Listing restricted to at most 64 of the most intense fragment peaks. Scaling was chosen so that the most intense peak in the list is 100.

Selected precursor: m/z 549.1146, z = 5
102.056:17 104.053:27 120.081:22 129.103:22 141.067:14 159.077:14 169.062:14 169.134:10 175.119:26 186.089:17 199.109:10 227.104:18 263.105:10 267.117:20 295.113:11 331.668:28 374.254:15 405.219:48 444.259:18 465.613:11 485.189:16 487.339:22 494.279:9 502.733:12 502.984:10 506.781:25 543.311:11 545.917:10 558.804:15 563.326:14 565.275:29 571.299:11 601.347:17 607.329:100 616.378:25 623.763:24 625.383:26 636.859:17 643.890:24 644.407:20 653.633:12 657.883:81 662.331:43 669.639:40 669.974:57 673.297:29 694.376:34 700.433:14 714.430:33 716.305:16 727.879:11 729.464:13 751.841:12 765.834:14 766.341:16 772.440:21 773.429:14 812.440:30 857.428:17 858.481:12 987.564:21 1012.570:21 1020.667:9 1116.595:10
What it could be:
#1 MYLKEIGRIPLLTPEEEIELAKR, almost certain
Modifications: none | Formula: C124H209N31O36S | Error: +6.2 ppm | Share of listed intensity explained: 38% | Bonds covered: 12 of 22
Annotated peaks:
102.056  imm. E
104.053  imm. M
175.119  y1
267.117  a2
295.113  b2
374.254  y3
405.219  y10^3
485.189  internal PEEE
487.339  y4
494.279  y8^2
558.804  y9^2
601.347  b10^2
607.329  y10^2
616.378  y5
657.883  b11^2
714.430  b12^2
729.464  y6
987.564  y8
1116.595  y9

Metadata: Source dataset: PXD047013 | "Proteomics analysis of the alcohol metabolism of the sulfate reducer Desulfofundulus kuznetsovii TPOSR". The sample was sourced from Desulfofundulus sp. TPOSR. Sample conditions: strain: TPOSR (DSM 110707); genome: GCF_011393055.1; material: cells; treatment: lactate (20 mM) as electron donor; time: mid-exponential phase. The peptides come from proteins digested with trypsin. MS2 spectra: HCD, acquired on Orbitrap Exploris 480.